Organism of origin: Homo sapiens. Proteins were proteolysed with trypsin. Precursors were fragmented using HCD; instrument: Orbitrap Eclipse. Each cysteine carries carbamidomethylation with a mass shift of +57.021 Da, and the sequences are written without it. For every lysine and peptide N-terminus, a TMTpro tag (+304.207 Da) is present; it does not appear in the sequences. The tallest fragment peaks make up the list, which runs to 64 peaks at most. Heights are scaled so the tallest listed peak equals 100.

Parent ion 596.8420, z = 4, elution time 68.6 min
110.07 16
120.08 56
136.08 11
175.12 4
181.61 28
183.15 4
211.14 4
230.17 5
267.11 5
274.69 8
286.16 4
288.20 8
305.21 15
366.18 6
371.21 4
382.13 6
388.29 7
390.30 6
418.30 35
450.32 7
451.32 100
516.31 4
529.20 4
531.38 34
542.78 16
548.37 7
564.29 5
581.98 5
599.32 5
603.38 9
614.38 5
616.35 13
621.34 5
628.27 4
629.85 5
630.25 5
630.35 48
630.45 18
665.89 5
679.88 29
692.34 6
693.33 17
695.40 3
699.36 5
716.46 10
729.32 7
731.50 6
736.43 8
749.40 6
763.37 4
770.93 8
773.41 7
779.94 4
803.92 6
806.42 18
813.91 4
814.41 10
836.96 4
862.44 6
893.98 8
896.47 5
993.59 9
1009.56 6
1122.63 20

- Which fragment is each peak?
  451.32 = y1 +K | 418.30 = b1 +L | 531.38 = b2 +I | 630.45 = b3 +V | 731.50 = b4 +T | 993.59 = b6 +FD | 1122.63 = b7 +E | 630.35 = b8++ +H | 679.88 = b9++ +V | 736.43 = b10++ +I | 779.94 = b11++ +S | 836.96 = b12++ +N | 893.98 = b13++ +N | 695.40 = y3-NH3 | 896.47 = y5-NH3 | 1009.56 = y6-NH3 | 621.34 = b8-H2O++ | 770.93 = b11-H2O++ | 390.30 = a1 | 267.11 = int. EH | 366.18 = int. EHV | 382.13 = int. DEH | 529.20 = int. FDEH | 110.07 = imm H | 120.08 = imm F | 305.21 = tag ion

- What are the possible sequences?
  LIVTFDEHVISNNFK [very high]
Likely interfering peptide: LQGLPIVAGTMDIR [z=3] - 175.12 = y1 | 288.20 = y2 | 603.38 = b3 | 692.34 = y6 | 716.46 = b4 | 763.37 = y7 | 862.44 = y8